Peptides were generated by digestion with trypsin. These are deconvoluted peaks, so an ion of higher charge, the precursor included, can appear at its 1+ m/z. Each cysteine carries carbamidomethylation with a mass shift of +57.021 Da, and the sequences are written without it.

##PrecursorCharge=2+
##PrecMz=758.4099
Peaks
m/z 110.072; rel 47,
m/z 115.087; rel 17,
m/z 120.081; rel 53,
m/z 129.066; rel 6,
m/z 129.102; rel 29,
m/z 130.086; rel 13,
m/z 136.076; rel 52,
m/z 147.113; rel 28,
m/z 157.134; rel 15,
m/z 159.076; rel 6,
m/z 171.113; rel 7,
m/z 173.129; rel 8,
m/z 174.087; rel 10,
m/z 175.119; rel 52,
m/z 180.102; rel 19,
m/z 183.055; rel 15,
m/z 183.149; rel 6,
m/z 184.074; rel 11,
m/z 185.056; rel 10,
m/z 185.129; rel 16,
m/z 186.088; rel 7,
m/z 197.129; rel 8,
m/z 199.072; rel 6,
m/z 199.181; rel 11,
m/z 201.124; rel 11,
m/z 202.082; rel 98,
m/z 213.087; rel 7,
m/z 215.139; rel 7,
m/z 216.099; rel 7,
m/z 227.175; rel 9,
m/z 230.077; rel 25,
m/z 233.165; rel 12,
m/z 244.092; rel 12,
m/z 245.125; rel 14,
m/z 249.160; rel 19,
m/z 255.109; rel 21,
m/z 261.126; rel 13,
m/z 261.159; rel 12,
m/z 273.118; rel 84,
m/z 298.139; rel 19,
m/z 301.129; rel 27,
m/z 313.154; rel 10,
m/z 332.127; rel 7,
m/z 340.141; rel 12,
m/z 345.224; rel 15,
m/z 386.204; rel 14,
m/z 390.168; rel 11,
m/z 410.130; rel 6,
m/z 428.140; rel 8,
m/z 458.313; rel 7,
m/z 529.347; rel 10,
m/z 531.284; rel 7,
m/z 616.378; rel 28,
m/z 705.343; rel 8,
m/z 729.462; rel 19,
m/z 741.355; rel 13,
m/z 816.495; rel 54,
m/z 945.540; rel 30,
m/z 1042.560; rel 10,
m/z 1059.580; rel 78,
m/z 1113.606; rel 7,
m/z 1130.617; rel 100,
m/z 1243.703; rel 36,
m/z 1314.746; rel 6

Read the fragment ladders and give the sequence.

The precursor's neutral mass is 1514.805 Da, given m/z 758.4099 and charge 2+.

y ladder, read from the C-terminal end, beginning with water plus a proton (19.018):
y1 175.119: +156.101 = R
y3 345.224: +170.105 = maybe A + V, or G + L/I; order not shown
y4 458.313: +113.089 = L/I
y5 529.347: +71.034 = A
y6 616.378: +87.031 = S
y7 729.462: +113.084 = L/I
y8 816.495: +87.033 = S
y9 945.540: +129.045 = E
y10 1059.580: +114.040 = N
y11 1130.617: +71.037 = A
y12 1243.703: +113.086 = L/I
y13 1314.746: +71.043 = A
Last y ion to whole peptide (MH+): 201.07 = maybe N + S; order not shown

b series, read from the N-terminus, beginning at a proton (1.007):
b2 202.082: +201.075 = maybe N + S; order not shown
b3 273.118: +71.036 = A
b4 386.204: +113.086 = L/I

These singly charged ions give only part of the sequence: (201.075 Da)ALANESLSAL(170.105 Da)R. L = Leu or Ile.

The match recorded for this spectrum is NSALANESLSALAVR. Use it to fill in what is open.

201.075: NS, 201.075 by calculation
170.105: AV, 170.106 by calculation
Whole peptide: calculated 1514.805 Da, measured 1514.805.

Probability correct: 0.99
Ion assignments:
175.119 y1
345.224 y3
458.313 y4
529.347 y5
616.378 y6
729.462 y7
816.495 y8
945.540 y9
1059.580 y10
1130.617 y11
1243.703 y12
1314.746 y13
202.082 b2
273.118 b3
386.204 b4
1042.560 y10-NH3
184.074 b2-H2O
185.056 b2-NH3
255.109 b3-H2O
174.087 a2
245.125 a3
157.134 internal AL-CO
159.076 internal SA
171.113 internal AV
173.129 internal SL-CO
185.129 internal AL
186.088 internal AN
201.124 internal SL
216.099 internal NE-CO
244.092 internal NE